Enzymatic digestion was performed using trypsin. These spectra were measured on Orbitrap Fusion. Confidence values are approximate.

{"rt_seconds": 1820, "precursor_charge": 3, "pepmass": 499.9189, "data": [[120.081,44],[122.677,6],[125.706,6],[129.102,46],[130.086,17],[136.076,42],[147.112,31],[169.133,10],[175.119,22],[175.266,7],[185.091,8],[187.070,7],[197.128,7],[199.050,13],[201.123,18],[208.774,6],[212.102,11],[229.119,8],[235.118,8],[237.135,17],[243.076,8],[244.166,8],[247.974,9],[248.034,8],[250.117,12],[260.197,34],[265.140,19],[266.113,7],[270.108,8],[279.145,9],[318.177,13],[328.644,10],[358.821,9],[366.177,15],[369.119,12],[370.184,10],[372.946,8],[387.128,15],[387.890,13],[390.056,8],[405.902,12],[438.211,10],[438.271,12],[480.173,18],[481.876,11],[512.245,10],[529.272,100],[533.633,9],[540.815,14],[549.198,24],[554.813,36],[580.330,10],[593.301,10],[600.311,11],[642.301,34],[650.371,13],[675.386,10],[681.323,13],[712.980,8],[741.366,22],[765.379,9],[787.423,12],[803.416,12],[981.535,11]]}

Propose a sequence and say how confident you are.
- VHSNFGVLDPNNGK | 0.99

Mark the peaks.
120.081: imm. F | 129.102: y1-H2O | 130.086: y1-NH3 | 147.112: y1 | 237.135: b2 | 265.140: y5 2+ | 318.177: y3 | 438.211: b4 | 512.245: y5-NH3 | 529.272: y5 | 642.301: b6 | 741.366: b7